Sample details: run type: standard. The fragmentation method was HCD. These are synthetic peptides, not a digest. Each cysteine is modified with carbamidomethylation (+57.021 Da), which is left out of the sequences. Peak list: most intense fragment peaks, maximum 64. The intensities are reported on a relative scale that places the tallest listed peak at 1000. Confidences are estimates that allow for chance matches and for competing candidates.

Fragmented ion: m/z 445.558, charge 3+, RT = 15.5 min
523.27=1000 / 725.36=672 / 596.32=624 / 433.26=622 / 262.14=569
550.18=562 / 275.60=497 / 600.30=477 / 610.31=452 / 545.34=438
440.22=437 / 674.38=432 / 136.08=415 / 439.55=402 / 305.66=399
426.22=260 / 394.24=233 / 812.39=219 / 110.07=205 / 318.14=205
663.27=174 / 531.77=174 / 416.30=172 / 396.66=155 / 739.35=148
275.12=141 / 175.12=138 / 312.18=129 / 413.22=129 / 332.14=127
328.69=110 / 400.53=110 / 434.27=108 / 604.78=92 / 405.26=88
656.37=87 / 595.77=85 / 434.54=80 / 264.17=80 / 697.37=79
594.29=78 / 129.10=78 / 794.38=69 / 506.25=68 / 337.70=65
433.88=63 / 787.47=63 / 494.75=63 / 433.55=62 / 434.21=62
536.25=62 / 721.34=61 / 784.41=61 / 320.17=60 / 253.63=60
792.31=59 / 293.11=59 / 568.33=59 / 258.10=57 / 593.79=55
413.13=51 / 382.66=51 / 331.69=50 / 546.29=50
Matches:
1. RYIYESPNHR (secure, 99%)
Modified residues: none | Elemental formula: C59H87N19O17 | Monoisotopic mass: 1333.6527 Da | Matched intensity: 56% | Stretches of unproven order: R1-Y2
Assigned peaks:
523.27=1000 <y4> / 725.36=672 <b5> / 596.32=624 <b4> / 433.26=622 <b3> / 262.14=569 <y4^2+>
550.18=562 <n/a> / 275.60=497 <n/a> / 600.30=477 <n/a> / 610.31=452 <y5> / 545.34=438 <n/a>
440.22=437 <internal YIY> / 674.38=432 <n/a> / 136.08=415 <imm. Y> / 439.55=402 <prec-18^3+> / 305.66=399 <y5^2+>
426.22=260 <y3> / 394.24=233 <n/a> / 812.39=219 <b6> / 110.07=205 <imm. H> / 318.14=205 <n/a>
663.27=174 <n/a> / 531.77=174 <n/a> / 416.30=172 <n/a> / 396.66=155 <n/a> / 739.35=148 <y6>
275.12=141 <n/a> / 175.12=138 <y1> / 312.18=129 <y2> / 413.22=129 <n/a> / 332.14=127 <n/a>
328.69=110 <n/a> / 400.53=110 <n/a> / 434.27=108 <n/a> / 604.78=92 <n/a> / 405.26=88 <a3>
656.37=87 <n/a> / 595.77=85 <n/a> / 434.54=80 <n/a> / 264.17=80 <n/a> / 697.37=79 <a5>
594.29=78 <n/a> / 129.10=78 <n/a> / 794.38=69 <b6-18> / 506.25=68 <y4-17> / 337.70=65 <n/a>
433.88=63 <n/a> / 787.47=63 <n/a> / 494.75=63 <n/a> / 433.55=62 <n/a> / 434.21=62 <n/a>
536.25=62 <n/a> / 721.34=61 <y6-18> / 784.41=61 <n/a> / 320.17=60 <b2> / 253.63=60 <y4-17^2+>
792.31=59 <n/a> / 293.11=59 <internal YE> / 568.33=59 <a4> / 258.10=57 <n/a> / 593.79=55 <n/a>
413.13=51 <n/a> / 382.66=51 <n/a> / 331.69=50 <n/a> / 546.29=50 <n/a>
Likely interfering peptide: HHCDLEELRK (3+, m/z 446.22): b2 275.12, y3 416.30, y4 545.34, b4 550.18, b5 663.27, y5 674.38, y6 787.47, b6 792.31